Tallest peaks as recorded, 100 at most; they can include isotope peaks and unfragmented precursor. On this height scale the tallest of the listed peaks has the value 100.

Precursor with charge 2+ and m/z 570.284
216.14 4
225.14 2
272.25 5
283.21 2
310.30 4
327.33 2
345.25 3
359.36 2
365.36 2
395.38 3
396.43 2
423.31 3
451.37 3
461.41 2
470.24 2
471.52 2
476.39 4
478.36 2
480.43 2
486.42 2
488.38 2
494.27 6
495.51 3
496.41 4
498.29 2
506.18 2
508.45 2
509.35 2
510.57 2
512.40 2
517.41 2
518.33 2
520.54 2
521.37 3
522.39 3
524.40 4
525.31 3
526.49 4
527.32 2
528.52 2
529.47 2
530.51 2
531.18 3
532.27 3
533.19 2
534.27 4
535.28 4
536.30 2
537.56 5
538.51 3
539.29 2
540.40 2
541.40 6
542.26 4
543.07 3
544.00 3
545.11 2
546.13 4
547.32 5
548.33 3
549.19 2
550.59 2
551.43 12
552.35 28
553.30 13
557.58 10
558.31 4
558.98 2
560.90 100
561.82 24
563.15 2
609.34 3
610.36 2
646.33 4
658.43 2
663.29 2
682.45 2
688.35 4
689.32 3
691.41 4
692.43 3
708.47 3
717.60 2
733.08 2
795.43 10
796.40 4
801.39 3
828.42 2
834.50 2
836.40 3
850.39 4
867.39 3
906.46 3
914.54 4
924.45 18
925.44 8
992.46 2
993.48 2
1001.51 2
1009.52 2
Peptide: SKESVDEFAK
How sure: confident
Monoisotopic mass: 1138.5506 Da; Bonds covered: 6 of 9; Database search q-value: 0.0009; Species: Magallana gigas
Annotation: y4 494.27; y5 609.34; y6 708.47; y7 795.43; y8 924.45; b2 216.14; b3 345.25; b5 531.18; b6 646.33; b9 993.48; y8-H2O 906.46; precursor-H2O++ 560.90; y5 13C 610.36; y7 13C 796.40; y8 13C 925.44

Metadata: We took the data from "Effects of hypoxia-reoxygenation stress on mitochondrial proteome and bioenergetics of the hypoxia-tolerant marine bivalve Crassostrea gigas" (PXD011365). Derived from Magallana gigas. Sample conditions: material: gill mitochondria; extract: phosphoprotein-enriched mitochondrial proteins. Proteolytic enzyme: trypsin. MS2 resolution: low (0.5 m/z tolerance).